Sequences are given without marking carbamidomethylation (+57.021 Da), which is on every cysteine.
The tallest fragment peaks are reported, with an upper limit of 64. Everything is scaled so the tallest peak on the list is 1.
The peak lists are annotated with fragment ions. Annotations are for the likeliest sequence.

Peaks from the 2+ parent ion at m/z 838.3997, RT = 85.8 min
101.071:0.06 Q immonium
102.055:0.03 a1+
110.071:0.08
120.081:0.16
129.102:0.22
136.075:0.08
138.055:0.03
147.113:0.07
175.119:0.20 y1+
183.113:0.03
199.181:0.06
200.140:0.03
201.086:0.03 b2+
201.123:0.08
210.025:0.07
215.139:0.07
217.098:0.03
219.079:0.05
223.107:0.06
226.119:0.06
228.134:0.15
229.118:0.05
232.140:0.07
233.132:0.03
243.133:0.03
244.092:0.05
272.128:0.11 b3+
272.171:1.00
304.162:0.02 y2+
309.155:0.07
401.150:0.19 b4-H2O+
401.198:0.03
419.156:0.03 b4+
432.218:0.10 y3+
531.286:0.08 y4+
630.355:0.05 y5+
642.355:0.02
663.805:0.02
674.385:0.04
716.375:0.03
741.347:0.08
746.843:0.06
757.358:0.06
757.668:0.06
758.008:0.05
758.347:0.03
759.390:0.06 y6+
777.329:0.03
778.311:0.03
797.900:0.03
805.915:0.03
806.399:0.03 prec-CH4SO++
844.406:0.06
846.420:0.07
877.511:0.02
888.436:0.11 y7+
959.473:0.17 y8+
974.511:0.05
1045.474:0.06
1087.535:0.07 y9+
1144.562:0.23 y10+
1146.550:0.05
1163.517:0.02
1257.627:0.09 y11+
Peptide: EAAM(ox)LGQAEEVVQER - confident
Mods: oxidation on M4
Formula: C68H114N20O27S
Calculated mass: 1674.7883 Da
Precursor mass error: -2.1 ppm
Matched intensity: 32%
Measured neutral mass: 1674.785 Da
Order not shown by the fragments: E1-A2

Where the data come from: The sample was sourced from Homo sapiens. Sample conditions: strain: primary erythroid progenitor (CFU-E) cells; material: whole cell lysate; clinical group: healthy donor; treatment: unstimulated, growth factor deprived; method: label-free LC-MS/MS, Q Exactive. Peptides were fragmented with HCD.